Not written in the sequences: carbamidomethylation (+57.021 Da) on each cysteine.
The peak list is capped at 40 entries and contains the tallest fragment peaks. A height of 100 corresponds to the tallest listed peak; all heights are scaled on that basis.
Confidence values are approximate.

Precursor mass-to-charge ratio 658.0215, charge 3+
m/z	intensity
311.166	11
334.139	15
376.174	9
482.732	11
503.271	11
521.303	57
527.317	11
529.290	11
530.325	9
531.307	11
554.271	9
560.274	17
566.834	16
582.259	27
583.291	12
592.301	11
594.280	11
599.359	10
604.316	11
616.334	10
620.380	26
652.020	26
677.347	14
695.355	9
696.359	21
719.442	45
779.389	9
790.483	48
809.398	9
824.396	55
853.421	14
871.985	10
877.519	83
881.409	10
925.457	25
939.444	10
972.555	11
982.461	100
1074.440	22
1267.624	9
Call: FRDYIETGLSAVVFGLGK
Estimated confidence: 99%
Mods: none
Formula: C92H142N22O26
Bonds covered: 10 of 17
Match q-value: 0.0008
Taxon: Flavobacterium johnsoniae
Measured neutral mass: 1971.043 Da
Peptide ends: one end was not made by the enzyme
Stretches of unproven order: F1-Y4, F14-K18
Fragment assignments: b8-H2O^2 = 482.73 | y5 = 521.30 | a4 = 554.27 | b4 = 582.26 | b10-NH3^2 = 583.29 | y6 = 620.38 | parent-H2O^3 = 652.02 | b5-H2O = 677.35 | b5 = 695.36 | y7 = 719.44 | y8 = 790.48 | b6 = 824.40 | y9 = 877.52 | b7 = 925.46 | b8 = 982.46

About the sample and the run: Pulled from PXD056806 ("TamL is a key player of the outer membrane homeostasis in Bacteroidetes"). Derived from Flavobacterium johnsoniae. The sample: medium: CYE medium. Protease: trypsin. Note that the instrument was timsTOF Pro.